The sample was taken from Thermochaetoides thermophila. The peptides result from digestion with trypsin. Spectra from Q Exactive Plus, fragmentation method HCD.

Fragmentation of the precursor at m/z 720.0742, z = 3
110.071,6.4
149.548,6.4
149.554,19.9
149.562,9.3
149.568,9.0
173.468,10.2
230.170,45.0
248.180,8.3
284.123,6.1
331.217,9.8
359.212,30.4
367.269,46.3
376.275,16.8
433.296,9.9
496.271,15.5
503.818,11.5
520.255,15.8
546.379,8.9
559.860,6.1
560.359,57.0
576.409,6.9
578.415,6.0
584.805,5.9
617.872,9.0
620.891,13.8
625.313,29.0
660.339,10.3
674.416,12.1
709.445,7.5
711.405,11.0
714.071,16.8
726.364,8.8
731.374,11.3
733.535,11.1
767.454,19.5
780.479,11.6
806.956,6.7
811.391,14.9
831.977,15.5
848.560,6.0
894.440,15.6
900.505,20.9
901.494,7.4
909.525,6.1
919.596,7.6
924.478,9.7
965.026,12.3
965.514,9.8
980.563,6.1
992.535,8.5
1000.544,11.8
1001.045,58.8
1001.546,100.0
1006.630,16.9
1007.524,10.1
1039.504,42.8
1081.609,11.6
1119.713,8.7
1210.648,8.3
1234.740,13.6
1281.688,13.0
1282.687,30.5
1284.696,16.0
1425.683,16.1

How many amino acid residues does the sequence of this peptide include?
Peptide length = 12 residues.

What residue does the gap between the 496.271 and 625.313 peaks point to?
Spacing 129.042 -> glutamate (E), residue mass 129.043.

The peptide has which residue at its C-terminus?
The residue is lysine (K).

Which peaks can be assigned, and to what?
[(376.275, "y1 +K[+229.1629]"), (733.535, "y2 +K[+229.1629]"), (367.269, "y2^2"), (848.560, "y3 +D"), (919.596, "y4 +A"), (1006.630, "y5 +S"), (503.818, "y5^2"), (1119.713, "y6 +I"), (560.359, "y6^2"), (1234.740, "y7 +D"), (617.872, "y7^2"), (674.416, "y8^2 +I"), (767.454, "y9^2 +W"), (831.977, "y10^2 +E"), (900.505, "y11^2 +H"), (359.212, "b1 +[+229.1629]-E"), (496.271, "b2 +H"), (625.313, "b3 +E"), (811.391, "b4 +W"), (924.478, "b5 +I"), (1039.504, "b6 +D"), (520.255, "b6^2"), (1425.683, "b10"), (331.217, "a1"), (714.071, "precursor-H2O^3"), (110.071, "H immonium"), (230.170, "intact tag")]

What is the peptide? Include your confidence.
  [+229.1629]-EHEWIDISADK[+229.1629]K[+229.1629]: 99%

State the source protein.
Glycine cleavage system H protein (CTHT_0027810, G0S787, Chaetomium thermophilum), residues 47 to 58.